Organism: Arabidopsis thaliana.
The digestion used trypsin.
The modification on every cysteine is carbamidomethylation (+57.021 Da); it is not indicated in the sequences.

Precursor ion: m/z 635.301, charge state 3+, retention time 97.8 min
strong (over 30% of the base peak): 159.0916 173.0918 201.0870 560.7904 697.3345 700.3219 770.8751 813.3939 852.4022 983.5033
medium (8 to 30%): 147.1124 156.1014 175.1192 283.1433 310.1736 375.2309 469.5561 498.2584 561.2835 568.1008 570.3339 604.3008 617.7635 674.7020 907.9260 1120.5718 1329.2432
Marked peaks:
y1	147.11
W immonium	159.09
a2	173.09
b2	201.09
y2	310.17
y4	498.26
y10^2	560.79
y11^2	604.30
y12^2	697.33
y6	700.32
y13^2	770.88
y7	813.39
y14^2	852.40
y15-18^2	907.93
y9	983.50
y10	1120.57
Candidate: AEYFWSHGLISDSTYK [0.99]
Modified residues: none | Bonds covered: 11 of 15 | Order not shown by the fragments: A1-E2, G8-L9, S11-D12, S13-T14